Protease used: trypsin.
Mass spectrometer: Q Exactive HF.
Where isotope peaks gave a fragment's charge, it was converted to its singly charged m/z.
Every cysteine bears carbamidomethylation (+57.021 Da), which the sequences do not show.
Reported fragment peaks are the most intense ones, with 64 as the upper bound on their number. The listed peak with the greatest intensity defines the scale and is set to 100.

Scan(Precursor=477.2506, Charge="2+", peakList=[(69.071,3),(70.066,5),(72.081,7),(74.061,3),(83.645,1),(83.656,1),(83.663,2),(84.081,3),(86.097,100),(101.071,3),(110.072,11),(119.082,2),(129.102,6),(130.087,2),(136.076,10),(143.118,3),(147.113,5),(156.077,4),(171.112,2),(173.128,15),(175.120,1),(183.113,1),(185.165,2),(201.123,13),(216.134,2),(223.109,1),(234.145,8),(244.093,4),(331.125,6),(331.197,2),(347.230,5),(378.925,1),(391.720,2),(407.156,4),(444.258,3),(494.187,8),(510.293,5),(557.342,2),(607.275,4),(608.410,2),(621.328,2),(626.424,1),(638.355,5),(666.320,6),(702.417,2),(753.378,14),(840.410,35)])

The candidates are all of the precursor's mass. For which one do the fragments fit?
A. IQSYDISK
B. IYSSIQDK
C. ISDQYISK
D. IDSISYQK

The answer is ISDQYISK, option C. b and y ions matched: 5 for A, 2 for B, 9 for C and 3 for D.

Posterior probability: 0.99
Matched peaks: 84.081 -> imm K-NH3, 86.097 -> imm L/I, 101.071 -> imm Q, 129.102 -> y(1)-H2O, 130.087 -> y(1)-NH3, 136.076 -> imm Y, 147.113 -> y(1), 173.128 -> a(2), 183.113 -> b(2)-H2O, 201.123 -> b(2), 216.134 -> y(2)-H2O, 234.145 -> y(2), 244.093 -> DQ internal, 331.125 -> SDQ internal, 347.230 -> y(3), 407.156 -> DQY internal, 494.187 -> SDQY internal, 510.293 -> y(4), 607.275 -> b(5), 621.328 -> y(5)-NH3, 638.355 -> y(5), 753.378 -> y(6), 840.410 -> y(7)